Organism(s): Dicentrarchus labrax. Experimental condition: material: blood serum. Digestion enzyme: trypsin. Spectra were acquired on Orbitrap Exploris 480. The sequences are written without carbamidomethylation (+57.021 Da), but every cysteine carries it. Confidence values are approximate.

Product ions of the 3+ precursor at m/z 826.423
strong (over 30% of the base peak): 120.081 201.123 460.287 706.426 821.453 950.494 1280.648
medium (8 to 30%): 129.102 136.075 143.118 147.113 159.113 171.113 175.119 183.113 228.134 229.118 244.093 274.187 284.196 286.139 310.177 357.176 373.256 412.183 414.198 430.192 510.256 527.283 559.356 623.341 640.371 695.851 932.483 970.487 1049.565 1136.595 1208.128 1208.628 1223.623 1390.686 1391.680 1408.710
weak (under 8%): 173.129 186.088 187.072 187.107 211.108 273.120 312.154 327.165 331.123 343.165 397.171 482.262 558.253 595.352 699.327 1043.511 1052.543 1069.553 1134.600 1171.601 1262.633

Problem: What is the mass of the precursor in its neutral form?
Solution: Computed: 2476.247 Da. Method: (m/z − 1.00728) × 3.

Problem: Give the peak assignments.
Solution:
175.12,y1
274.19,y2
373.26,y3
460.29,y4
559.36,y5
706.43,y6
821.45,y7
950.49,y8
1049.57,y9
1136.60,y10
1223.62,y11
1280.65,y12
1408.71,y13
171.11,b2
284.20,b3
527.28,b5
640.37,b6
970.49,b10
1069.55,b11
932.48,y8-H2O
1262.63,y12-H2O
1390.69,y13-H2O
1391.68,y13-NH3
695.85,y13-H2O²⁺
510.26,b5-NH3
623.34,b6-NH3
143.12,a2
159.11,internal SV-CO
173.13,internal TV-CO
183.11,internal TV-H2O
186.09,internal QG
187.11,internal SV
201.12,internal TV
211.11,internal VE-H2O
228.13,internal LN
229.12,internal VE
244.09,internal NE
273.12,internal QGS
331.12,internal GGDT
357.18,internal LNE
414.20,internal NEIG
120.08,Imm-F

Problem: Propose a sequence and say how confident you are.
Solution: GLLNEIGGDTVQGSSVEDFVSVVR
Assignment confidence: 99%

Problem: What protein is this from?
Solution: Complement component C8 beta chain (A0A8C4ETN9), residues 376 to 399; number of other genes with the same peptide: 2.

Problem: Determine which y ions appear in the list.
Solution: y1, y2, y3, y4, y5, y6, y7, y8, y9, y10, y11, y12 and y13.

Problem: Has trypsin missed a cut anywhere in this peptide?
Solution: None.

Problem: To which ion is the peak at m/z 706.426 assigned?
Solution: Identity of m/z 706.426: y6 - the last 6 residues (FVSVVR), charge 1+.